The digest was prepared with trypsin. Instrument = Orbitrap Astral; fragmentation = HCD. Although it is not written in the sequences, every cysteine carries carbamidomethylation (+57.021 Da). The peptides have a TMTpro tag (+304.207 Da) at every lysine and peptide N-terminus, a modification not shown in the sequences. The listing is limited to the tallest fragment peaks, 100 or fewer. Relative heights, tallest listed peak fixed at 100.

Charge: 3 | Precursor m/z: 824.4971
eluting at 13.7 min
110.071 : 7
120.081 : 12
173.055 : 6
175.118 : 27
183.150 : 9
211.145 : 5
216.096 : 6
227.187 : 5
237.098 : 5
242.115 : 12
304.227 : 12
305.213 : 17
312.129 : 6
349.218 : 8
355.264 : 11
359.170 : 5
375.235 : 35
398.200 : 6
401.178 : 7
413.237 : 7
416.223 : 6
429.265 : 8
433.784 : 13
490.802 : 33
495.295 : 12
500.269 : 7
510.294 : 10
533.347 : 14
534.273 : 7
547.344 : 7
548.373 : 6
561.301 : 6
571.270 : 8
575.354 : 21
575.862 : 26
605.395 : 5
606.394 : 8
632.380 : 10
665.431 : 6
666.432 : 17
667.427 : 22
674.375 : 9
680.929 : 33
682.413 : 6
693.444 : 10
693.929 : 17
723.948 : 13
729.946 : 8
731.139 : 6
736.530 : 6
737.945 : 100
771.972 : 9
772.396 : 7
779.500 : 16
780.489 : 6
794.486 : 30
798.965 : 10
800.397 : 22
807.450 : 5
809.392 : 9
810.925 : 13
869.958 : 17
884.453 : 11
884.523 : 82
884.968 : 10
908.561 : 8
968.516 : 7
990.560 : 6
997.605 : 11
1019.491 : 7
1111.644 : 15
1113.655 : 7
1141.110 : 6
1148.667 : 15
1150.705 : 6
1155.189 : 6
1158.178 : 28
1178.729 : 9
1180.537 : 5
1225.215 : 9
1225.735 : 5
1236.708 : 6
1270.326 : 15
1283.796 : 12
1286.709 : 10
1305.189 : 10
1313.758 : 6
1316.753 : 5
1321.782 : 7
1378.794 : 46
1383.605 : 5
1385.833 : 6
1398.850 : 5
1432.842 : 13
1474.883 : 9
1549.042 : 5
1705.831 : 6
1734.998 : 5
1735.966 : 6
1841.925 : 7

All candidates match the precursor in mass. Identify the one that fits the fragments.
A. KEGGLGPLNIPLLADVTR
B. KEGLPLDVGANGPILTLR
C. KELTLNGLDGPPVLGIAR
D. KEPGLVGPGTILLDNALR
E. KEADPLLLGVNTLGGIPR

Candidate A: KEGGLGPLNIPLLADVTR. Matched b and y ions stand at 19 for A, 3 for B, 4 for C, 4 for D and 3 for E.

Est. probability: 99%
Peak assignments:
- 175.118: y1+
- 375.235: y3+
- 561.301: y5+
- 674.375: y6+
- 884.523: y8+
- 997.605: y9+
- 1111.644: y10+
- 1321.782: y12+
- 1378.794: y13+
- 1734.998: y17+
- 433.784: b2++
- 490.802: b4++
- 547.344: b5++
- 1150.705: b6+
- 575.862: b6++
- 680.929: b8++
- 1474.883: b9+
- 737.945: b9++
- 794.486: b10++
- 413.237: LLAD internal
- 510.294: PLLAD internal
- 305.213: whole tag